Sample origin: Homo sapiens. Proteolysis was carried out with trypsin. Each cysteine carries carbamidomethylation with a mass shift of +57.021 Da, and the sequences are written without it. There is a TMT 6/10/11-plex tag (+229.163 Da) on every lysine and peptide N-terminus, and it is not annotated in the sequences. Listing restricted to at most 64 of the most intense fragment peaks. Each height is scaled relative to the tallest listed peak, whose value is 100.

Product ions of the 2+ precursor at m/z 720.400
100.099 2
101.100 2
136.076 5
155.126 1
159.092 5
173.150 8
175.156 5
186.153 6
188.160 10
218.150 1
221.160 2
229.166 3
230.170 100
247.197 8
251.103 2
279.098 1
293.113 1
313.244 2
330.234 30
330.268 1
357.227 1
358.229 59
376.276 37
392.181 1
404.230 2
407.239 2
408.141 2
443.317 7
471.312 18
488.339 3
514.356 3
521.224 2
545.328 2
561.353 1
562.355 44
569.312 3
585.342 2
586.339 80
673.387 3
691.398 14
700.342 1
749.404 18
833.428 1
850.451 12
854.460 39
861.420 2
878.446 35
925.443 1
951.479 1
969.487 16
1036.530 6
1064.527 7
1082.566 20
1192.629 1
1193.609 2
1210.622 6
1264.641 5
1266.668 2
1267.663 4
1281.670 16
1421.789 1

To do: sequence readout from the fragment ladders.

The neutral mass is 1438.785 Da for the 2+ precursor at m/z 720.400.

Stepping through the y ions from the C-terminus, beginning from water plus a proton (19.018):
y1 376.276: +357.258 = K(+229.16)
y2 562.355: +186.079 = W
y3 691.398: +129.043 = E
y4 854.460: +163.062 = Y
y5 969.487: +115.027 = D
y6 1082.566: +113.079 = L/I
Step from the final y ion to the whole peptide (MH+): 357.23 = Q with the terminal +229.16

b ladder, read from the N-terminal end, beginning with a proton (1.007):
b1 358.229: +357.222 = Q with the terminal +229.16
b2 471.312: +113.083 = L/I
b3 586.339: +115.027 = D
b4 749.404: +163.065 = Y
b5 878.446: +129.042 = E
b6 1064.527: +186.081 = W
Remaining mass between the last b ion and MH+ - H2O: 357.26 = K(+229.16)

Calculated mass 1438.786 Da; matched peptide QLDYEWK. The masses do not tell L from I, so that choice is not read from the ladders.

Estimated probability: 0.99
Peak identities: imm(Y) (136.076), imm(W) (159.092), cleaved tag (230.170), int DY-28 (251.103), int DY (279.098), int YE (293.113), a_1 (330.234), b_1 (358.229), y_1 (376.276), int LDY (392.181), int DYE (408.141), a_2 (443.317), b_2 (471.312), int LDYE (521.224), y_2-17 (545.328), y_2 (562.355), b_3-17 (569.312), b_3 (586.339), y_3-18 (673.387), y_3 (691.398), b_4 (749.404), a_5 (850.451), y_4 (854.460), b_5-17 (861.420), b_5 (878.446), y_5-18 (951.479), y_5 (969.487), a_6 (1036.530), b_6 (1064.527), y_6 (1082.566)